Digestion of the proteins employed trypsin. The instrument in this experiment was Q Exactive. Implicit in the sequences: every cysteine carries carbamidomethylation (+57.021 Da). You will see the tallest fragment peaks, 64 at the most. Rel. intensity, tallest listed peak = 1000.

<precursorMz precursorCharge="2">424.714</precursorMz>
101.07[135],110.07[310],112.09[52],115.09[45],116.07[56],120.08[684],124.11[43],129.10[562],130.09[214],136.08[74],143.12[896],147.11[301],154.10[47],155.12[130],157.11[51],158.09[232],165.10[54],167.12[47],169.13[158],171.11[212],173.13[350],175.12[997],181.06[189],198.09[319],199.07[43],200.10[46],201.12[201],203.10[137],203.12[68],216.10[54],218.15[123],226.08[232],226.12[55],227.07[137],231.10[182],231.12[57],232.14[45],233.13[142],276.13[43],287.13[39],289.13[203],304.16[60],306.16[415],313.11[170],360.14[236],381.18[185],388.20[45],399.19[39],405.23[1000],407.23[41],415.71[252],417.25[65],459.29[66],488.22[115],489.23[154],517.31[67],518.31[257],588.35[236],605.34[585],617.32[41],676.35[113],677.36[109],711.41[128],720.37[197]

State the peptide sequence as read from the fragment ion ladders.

Taking the precursor at m/z 424.714 with its charge of 2+, we get a neutral mass of 847.413 Da.

y fragments, read from the C-terminus, starting with one water and one proton (19.018):
y1 175.12: +156.10 = R
y2 306.16: +131.04 = M
y3 405.23: +99.07 = V
y4 518.31: +113.08 = L/I
y5 605.34: +87.03 = S
y6 720.37: +115.03 = D
Remaining mass between the last y ion and MH+: 128.05 = Q

The matching peptide is QDSIVMR; 847.422 Da is its calculated mass. Telling L from I takes more than these masses.

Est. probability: 0.90
Marked peaks: a1 101.07, immonium R-NH3 112.09, y1-H2O 157.11, y1-NH3 158.09, y1 175.12, a2 216.10, b2-H2O 226.08, b2-NH3 227.07, y2-NH3 289.13, y2 306.16, b3-H2O 313.11, y3-NH3 388.20, y3 405.23, precursor-H2O²⁺ 415.71, y4 518.31, y5 605.34, y6 720.37